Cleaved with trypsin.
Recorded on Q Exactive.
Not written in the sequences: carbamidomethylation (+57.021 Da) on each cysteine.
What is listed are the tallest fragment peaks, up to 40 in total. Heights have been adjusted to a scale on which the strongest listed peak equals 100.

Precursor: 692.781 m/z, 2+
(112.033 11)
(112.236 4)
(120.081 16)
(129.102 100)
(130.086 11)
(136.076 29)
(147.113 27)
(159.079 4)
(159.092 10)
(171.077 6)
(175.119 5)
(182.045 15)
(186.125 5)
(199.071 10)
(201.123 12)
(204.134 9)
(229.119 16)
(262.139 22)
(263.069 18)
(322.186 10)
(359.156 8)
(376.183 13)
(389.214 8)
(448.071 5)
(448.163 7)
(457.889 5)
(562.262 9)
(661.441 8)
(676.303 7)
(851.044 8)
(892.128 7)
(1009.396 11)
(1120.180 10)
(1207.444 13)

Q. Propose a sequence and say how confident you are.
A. IDM(+15.99)DSMNWNDK (highly likely); or IDMDSM(+15.99)NWNDK (less likely)
The peaks do not settle the modification site.

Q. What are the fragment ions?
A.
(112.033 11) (none)
(112.236 4) (none)
(120.081 16) (none)
(129.102 100) (y1-H2O+)
(130.086 11) (y1-NH3+)
(136.076 29) (none)
(147.113 27) (y1+)
(159.079 4) (none)
(159.092 10) (Imm-W)
(171.077 6) (none)
(175.119 5) (none)
(182.045 15) (none)
(186.125 5) (none)
(199.071 10) (none)
(201.123 12) (a2+)
(204.134 9) (none)
(229.119 16) (b2+)
(262.139 22) (y2+)
(263.069 18) (none)
(322.186 10) (none)
(359.156 8) (y3-NH3+)
(376.183 13) (y3+)
(389.214 8) (none)
(448.071 5) (none)
(448.163 7) (none)
(457.889 5) (none)
(562.262 9) (y4+)
(661.441 8) (none)
(676.303 7) (y5+)
(851.044 8) (none)
(892.128 7) (none)
(1009.396 11) (y8+)
(1120.180 10) (none)
(1207.444 13) (none)

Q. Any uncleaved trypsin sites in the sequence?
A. Zero.

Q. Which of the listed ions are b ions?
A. b2.